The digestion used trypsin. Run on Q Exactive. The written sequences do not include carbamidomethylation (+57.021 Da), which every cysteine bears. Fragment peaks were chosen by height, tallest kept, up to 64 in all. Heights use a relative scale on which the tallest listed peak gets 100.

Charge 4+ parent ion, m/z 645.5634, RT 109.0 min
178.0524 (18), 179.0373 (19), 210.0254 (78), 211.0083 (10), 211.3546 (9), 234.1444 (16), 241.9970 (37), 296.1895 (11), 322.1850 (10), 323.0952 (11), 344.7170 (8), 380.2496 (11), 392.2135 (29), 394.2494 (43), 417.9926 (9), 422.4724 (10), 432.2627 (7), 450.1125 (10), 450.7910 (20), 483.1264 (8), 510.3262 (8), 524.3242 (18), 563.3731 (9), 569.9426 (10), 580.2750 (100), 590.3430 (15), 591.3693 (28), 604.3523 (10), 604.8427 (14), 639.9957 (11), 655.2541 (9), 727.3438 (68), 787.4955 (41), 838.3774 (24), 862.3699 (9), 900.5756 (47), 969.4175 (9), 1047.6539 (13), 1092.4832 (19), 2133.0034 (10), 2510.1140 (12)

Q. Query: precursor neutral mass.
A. 2578.224 Da, where the mass equals 4 times (m/z − 1.00728).

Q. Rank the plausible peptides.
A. AIHRIPVIFCCENNQFGMGTSK [very high, 99%]

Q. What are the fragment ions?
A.
y2: 234.1444
b5++: 296.1895
b3: 322.1850
b6++: 344.7170
y4: 392.2135
b7++: 394.2494
internal CCE: 450.1125
b8++: 450.7910
b9++: 524.3242
a5: 563.3731
y6: 580.2750
b5: 591.3693
y7: 727.3438
b7: 787.4955
y8-NH3: 838.3774
b8: 900.5756
b9: 1047.6539

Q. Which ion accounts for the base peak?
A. The signal at m/z 580.2750 corresponds to y6, namely the last 6 residues (GMGTSK), charge 1+.

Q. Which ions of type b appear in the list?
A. b3, b5, b6, b7, b8 and b9.

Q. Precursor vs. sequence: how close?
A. Compared with the calculated m/z (645.5634), the error amounts to +0.1 ppm.

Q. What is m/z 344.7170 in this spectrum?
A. m/z 344.7170 is identified as b6++, representing the first 6 residues (AIHRIP), charge 2+.